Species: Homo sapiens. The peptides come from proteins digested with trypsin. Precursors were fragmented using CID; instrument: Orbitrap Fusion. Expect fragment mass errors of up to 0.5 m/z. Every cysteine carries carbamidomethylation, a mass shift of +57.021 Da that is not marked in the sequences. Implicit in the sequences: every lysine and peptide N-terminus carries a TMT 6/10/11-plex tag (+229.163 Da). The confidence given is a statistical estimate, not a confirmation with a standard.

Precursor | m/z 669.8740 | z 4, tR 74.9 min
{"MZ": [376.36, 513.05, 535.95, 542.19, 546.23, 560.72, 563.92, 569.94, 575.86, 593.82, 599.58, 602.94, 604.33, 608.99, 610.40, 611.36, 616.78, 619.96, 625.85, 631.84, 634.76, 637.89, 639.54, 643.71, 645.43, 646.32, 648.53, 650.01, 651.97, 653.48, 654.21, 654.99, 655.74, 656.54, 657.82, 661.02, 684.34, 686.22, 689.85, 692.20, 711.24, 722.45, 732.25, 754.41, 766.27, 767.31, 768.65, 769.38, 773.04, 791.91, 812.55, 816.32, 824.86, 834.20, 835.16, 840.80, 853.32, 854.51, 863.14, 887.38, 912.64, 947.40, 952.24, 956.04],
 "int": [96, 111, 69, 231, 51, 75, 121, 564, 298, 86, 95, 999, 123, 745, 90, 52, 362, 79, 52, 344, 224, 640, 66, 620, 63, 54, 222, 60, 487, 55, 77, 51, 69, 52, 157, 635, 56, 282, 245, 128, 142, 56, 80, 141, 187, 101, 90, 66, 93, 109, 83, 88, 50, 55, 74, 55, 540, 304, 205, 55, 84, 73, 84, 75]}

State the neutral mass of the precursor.
The calculation (m/z − 1.00728) × 4 returns 2675.467 Da.

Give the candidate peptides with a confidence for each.
GRKEPGVPASVSTVSYGELER
Match confidence: 98%

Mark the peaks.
{"b14+++": 608.99, "b15+++": 637.89, "y7": 853.32, "y7 M+1": 854.51, "b13+++": 575.86, "b12+++ or b6++": 542.19, "b13++": 863.14, "y6": 766.27, "b16+++": 692.20, "y6 M+1": 767.31, "y8": 952.24, "b14++": 912.64, "b12++": 812.55, "b15++": 956.04, "y4": 546.23}

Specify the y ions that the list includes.
y4, y6, y7 and y8.